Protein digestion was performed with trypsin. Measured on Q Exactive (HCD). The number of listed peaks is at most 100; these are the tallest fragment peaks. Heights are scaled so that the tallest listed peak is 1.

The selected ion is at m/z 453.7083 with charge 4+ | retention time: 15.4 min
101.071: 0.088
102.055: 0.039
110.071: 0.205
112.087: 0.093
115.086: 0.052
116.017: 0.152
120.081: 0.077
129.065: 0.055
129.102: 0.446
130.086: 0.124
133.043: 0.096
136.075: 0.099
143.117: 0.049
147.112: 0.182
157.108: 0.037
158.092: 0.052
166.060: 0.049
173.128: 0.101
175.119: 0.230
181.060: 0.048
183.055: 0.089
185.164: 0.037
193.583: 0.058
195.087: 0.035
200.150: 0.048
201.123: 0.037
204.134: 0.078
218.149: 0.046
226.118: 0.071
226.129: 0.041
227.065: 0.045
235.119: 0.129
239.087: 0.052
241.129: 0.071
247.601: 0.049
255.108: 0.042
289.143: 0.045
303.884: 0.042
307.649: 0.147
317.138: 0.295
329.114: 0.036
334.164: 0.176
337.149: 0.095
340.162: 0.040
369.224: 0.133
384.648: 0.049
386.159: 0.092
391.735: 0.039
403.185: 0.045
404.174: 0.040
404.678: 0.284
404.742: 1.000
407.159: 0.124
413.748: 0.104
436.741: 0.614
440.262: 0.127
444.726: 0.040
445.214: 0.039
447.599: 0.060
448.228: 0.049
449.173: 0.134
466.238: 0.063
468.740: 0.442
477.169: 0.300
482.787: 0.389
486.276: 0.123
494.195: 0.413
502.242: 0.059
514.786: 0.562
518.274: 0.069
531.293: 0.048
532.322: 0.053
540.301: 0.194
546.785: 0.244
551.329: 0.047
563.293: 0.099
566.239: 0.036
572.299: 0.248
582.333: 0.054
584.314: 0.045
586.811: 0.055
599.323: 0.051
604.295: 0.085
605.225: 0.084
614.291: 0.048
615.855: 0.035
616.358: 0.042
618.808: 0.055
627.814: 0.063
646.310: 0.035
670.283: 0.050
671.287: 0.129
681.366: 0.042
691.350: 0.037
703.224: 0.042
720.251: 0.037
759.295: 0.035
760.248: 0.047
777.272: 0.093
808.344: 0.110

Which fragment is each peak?
175.119  y1 +R
566.239  y4 +PM[+15.9949]M[+15.9949]
340.162  y5++ +L
468.740  y7++ +TR
518.274  y8++ +V
546.785  y9++ +G
604.295  y10++ +D
317.138  b2 +RC[+57.0215]
477.169  b3 +C[+57.0215]
239.087  b3++
605.225  b4 +Q
720.251  b5 +D
777.272  b6 +G
157.108  y1-H2O
158.092  y1-NH3
502.242  y4-CH4SO
436.741  y7-CH4SO++
486.276  y8-CH4SO++
514.786  y9-CH4SO++
572.299  y10-CH4SO++
703.224  b5-NH3
760.248  b6-NH3
289.143  a2
449.173  a3
101.071  immonium Q
112.087  immonium R-NH3
133.043  immonium C(cam)

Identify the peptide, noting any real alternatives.
RC[+57.0215]C[+57.0215]QDGVTRLPM[+15.9949]M[+15.9949]R
Estimated confidence: almost certain
Other possibilities: none close

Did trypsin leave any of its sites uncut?
After R1 and R9; 2 in total.

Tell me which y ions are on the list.
y1, y4, y5, y7, y8, y9 and y10.